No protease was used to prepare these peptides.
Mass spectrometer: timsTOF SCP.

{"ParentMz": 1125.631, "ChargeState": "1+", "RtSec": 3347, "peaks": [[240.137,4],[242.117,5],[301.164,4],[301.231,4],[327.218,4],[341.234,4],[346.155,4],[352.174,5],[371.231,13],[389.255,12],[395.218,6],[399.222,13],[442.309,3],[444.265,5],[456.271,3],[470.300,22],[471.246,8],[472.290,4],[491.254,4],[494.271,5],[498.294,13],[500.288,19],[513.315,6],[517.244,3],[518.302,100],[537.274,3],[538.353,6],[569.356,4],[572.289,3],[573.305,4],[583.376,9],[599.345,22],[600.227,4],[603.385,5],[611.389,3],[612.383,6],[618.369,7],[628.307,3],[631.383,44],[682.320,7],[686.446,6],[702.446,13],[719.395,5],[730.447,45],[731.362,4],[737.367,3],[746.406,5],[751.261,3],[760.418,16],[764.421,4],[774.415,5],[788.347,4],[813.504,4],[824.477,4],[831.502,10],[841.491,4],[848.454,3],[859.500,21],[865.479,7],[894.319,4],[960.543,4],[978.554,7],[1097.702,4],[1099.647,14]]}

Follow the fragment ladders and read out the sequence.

Precursor record: m/z 1125.631 | charge 1+ | neutral mass 1124.624 Da.

y series, C-terminal end first, starting from the mass of water plus a proton (19.018):
y ion 737.367: +718.349 = an open gap
y ion 865.479: +128.112 = K
y ion 978.554: +113.075 = L/I
What remains between the final y ion and the whole peptide (MH+)? 147.08 = F

The b series goes from the N-terminus, and its starting value is a proton (1.007):
b ion 389.255: +388.248 = an open gap
b ion 518.302: +129.047 = E
b ion 631.383: +113.081 = L/I
b ion 730.447: +99.064 = V
b ion 859.500: +129.053 = E
b ion 960.543: +101.043 = T
MH+ less water exceeds the last b ion by 147.08, corresponding to F

The spectrum matches FLKEIVETF, whose calculated mass is 1124.612 Da. These steps cannot tell L from I.

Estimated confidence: almost certain, 99%
Annotation:
- 518.302: b4
- 730.447: b6
- 631.383: b5
- 470.300: int. KEIV
- 859.500: b7
- 500.288: b4-H2O
- 371.231: int. LKE
- 389.255: b3
- 831.502: a7
- 471.246: int. EIVE
- 865.479: y7
- 978.554: y8
- 603.385: a5
- 960.543: b8
- 841.491: b7-H2O
- 737.367: y6
- 848.454: y7-NH3